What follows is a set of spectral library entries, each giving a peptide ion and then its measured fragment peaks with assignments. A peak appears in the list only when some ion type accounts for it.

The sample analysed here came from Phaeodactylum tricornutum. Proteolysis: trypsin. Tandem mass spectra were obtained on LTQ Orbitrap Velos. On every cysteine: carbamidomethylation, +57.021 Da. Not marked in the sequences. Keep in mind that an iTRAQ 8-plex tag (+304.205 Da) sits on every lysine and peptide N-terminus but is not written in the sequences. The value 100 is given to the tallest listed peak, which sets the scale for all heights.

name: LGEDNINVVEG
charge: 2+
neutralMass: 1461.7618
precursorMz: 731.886
m_z: [102.055, 186.124, 187.071, 201.123, 205.082, 214.119, 228.134, 229.118, 230.077, 390.298, 418.293, 475.315, 604.357, 719.384, 805.435, 833.425, 918.518, 946.513, 1060.554, 1159.625]
h: [7, 7, 40, 11, 5, 6, 7, 12, 5, 8, 63, 10, 14, 38, 6, 100, 9, 29, 44, 6]
label: ["immonium E", "int. NV-28", "y2-18", "int. VE-28", "y2", "int. NV", "int. NI", "int. VE", "int. DN", "a1", "b1", "b2", "b3", "b4", "a5", "b5", "a6", "b6", "b7", "b8"]
Certainty: 99%

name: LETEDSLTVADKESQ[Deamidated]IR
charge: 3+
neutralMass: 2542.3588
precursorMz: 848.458
m_z: [175.119, 288.203, 305.209, 418.292, 504.277, 533.312, 547.335, 626.343, 633.319, 648.380, 675.876, 726.397, 777.426, 826.460, 842.455, 883.979, 892.449, 948.490, 961.474, 979.481, 999.018, 1020.551, 1054.538, 1063.539, 1065.620, 1092.561, 1119.595, 1120.081, 1128.583, 1175.603, 1180.654, 1193.624, 1251.679, 1350.741, 1451.797, 1478.750]
h: [16, 36, 14, 36, 17, 47, 22, 7, 10, 8, 5, 8, 9, 23, 18, 7, 25, 8, 6, 14, 14, 11, 6, 29, 7, 8, 6, 100, 17, 11, 9, 11, 21, 8, 9, 12]
label: ["y1", "y2", "whole tag", "b1", "y4", "y6^2", "b2", "y8^2", "y5", "b3", "y9^2", "y10^2", "b4", "y12^2", "precursor-18^3", "y13^2", "b5", "y14^2", "b6-18", "b6", "y15^2", "b13^2", "y16-18^2", "y16^2", "y6", "b7", "b15-18^2", "b15-17^2", "b15^2", "b8-18", "y7", "b8", "y8", "y9", "y10", "b11"]
Certainty: 98%

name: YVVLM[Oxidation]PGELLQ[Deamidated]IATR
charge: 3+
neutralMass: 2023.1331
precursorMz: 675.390
m_z: [136.076, 284.124, 463.770, 549.811, 567.340, 589.327, 623.330, 654.050, 666.408, 702.414, 779.497, 815.498, 926.532, 944.540, 1098.615]
h: [11, 18, 19, 57, 20, 15, 10, 30, 51, 28, 43, 18, 70, 27, 100]
label: ["immonium Y", "int. PGE", "y8-18^2", "y10^2", "b2", "y5", "y11^2", "precursor-64^3", "b3", "y6", "b4", "y7", "b5", "y8", "y10"]
Certainty: 95%

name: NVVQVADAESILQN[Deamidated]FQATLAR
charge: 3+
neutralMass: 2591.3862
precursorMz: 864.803
m_z: [101.071, 102.055, 173.127, 175.119, 187.071, 201.087, 201.123, 228.135, 242.149, 246.156, 286.139, 316.113, 357.178, 359.240, 414.199, 419.254, 460.288, 490.326, 518.322, 531.326, 617.391, 659.388, 745.448, 806.452, 844.518, 915.555, 921.478, 1030.583, 1049.538, 1101.626, 1162.620, 1163.622, 1230.656, 1231.669, 1275.702, 1276.710, 1299.683, 1317.693, 1362.737, 1363.745, 1430.786]
h: [9, 8, 8, 22, 13, 12, 10, 11, 9, 21, 16, 8, 15, 21, 11, 21, 23, 10, 63, 29, 58, 20, 100, 48, 51, 38, 66, 50, 86, 18, 74, 85, 17, 19, 11, 11, 46, 21, 19, 22, 9]
label: ["immonium Q", "immonium E", "int. SI-28", "y1", "int. AD", "int. AE", "int. SI", "int. VQ", "int. LQ", "y2", "int. VAD", "int. DAE", "int. LQN[Deamidated]", "y3", "int. QVAD", "b1", "y4", "a2", "b2", "y5", "b3", "y6", "b4", "y7", "b5", "b6", "y8", "b7", "y9", "b8", "y10", "y10 isotope", "b9", "b9 isotope", "y11", "y11 isotope", "b10-18", "b10", "y12", "y12 isotope", "b11"]
Certainty: 98%